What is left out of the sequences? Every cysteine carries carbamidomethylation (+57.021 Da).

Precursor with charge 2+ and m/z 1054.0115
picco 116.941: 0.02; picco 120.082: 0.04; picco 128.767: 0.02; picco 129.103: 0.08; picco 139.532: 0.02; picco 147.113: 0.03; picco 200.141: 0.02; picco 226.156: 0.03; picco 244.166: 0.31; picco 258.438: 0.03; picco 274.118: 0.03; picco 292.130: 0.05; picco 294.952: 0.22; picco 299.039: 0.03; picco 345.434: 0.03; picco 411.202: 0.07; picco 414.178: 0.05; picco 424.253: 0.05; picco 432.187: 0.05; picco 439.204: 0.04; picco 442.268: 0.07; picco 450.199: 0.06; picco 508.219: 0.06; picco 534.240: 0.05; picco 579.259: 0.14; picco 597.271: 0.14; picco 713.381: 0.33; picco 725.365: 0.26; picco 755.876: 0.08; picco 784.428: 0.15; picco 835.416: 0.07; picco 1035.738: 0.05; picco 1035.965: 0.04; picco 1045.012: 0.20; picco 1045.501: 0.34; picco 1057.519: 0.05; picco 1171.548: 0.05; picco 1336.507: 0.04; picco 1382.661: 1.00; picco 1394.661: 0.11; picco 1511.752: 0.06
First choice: FSGFSAKPNNSGEAPSSPTPK
Confidence: very high, 99%
Elemental formula: C92H139N25O32
Share of listed intensity explained: 82%
Cleavages seen: 11 of 20
Species: Homo sapiens
Neutral mass: 2106.008 Da
Labelled peaks: Imm-F = 120.082, y1-H2O = 129.103, y1 = 147.113, int(AK) = 200.141, y2-H2O = 226.156, y2 = 244.166, b3-H2O = 274.118, b3 = 292.130, a4 = 411.202, y4-H2O = 424.253, b4 = 439.204, y4 = 442.268, b5-H2O = 508.219, b6-H2O = 579.259, b6 = 597.271, y7 = 713.381, b7 = 725.365, y15(2+) = 755.876, y8 = 784.428, precursor-H2O(2+) = 1045.012, precursor-NH3(2+) = 1045.501, y11 = 1057.519, y12 = 1171.548, y14 = 1382.661, b14 = 1394.661

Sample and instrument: The sample originates from Homo sapiens. Proteins were proteolysed with trypsin. Fragmentation method: HCD.